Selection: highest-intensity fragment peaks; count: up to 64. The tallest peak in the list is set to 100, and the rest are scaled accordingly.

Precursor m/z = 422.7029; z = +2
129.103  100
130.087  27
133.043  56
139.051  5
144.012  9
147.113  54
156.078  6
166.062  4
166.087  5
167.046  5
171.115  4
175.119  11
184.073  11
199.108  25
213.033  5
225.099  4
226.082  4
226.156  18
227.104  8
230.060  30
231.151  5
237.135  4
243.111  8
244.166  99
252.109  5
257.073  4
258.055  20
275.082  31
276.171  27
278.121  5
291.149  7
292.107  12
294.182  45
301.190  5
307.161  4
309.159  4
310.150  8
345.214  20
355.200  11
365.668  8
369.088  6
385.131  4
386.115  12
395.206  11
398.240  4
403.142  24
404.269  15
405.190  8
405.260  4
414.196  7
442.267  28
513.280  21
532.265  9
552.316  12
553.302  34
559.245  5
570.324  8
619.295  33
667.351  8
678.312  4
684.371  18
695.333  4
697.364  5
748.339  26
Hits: {"C[Carbamidomethyl]NQPTPK": "99%"}
Modified residues: carbamidomethylation on C1 | Chemical formula: C34H57N11O12S | Matched intensity: 60% | Bonds covered: 6 of 6 | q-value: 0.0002 | Precursor neutral mass: 843.391 Da
Annotation:
129.103  100 "y1-H2O"
130.087  27 "y1-NH3"
133.043  56 "a1"
139.051  5 "?"
144.012  9 "?"
147.113  54 "y1"
156.078  6 "?"
166.062  4 "?"
166.087  5 "?"
167.046  5 "?"
171.115  4 "internal-PT-CO"
175.119  11 "?"
184.073  11 "?"
199.108  25 "internal-PT"
213.033  5 "?"
225.099  4 "?"
226.082  4 "?"
226.156  18 "y2-H2O"
227.104  8 "?"
230.060  30 "?"
231.151  5 "?"
237.135  4 "?"
243.111  8 "internal-NQ"
244.166  99 "y2"
252.109  5 "?"
257.073  4 "b2-H2O"
258.055  20 "b2-NH3"
275.082  31 "b2"
276.171  27 "?"
278.121  5 "?"
291.149  7 "?"
292.107  12 "?"
294.182  45 "?"
301.190  5 "?"
307.161  4 "?"
309.159  4 "?"
310.150  8 "?"
345.214  20 "y3"
355.200  11 "?"
365.668  8 "?"
369.088  6 "?"
385.131  4 "b3-H2O"
386.115  12 "b3-NH3"
395.206  11 "?"
398.240  4 "?"
403.142  24 "b3"
404.269  15 "?"
405.190  8 "?"
405.260  4 "?"
414.196  7 "precursor-NH3²⁺"
442.267  28 "y4"
513.280  21 "?"
532.265  9 "?"
552.316  12 "y5-H2O"
553.302  34 "y5-NH3"
559.245  5 "?"
570.324  8 "y5"
619.295  33 "?"
667.351  8 "y6-NH3"
678.312  4 "?"
684.371  18 "y6"
695.333  4 "?"
697.364  5 "?"
748.339  26 "?"

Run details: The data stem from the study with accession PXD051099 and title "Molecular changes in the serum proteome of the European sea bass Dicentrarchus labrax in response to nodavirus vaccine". The sample was taken from Dicentrarchus labrax. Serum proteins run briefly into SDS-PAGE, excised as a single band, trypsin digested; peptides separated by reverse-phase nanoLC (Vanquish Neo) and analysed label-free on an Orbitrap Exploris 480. Sample details: material: blood serum. The protease here was trypsin. The data come from Orbitrap Exploris 480.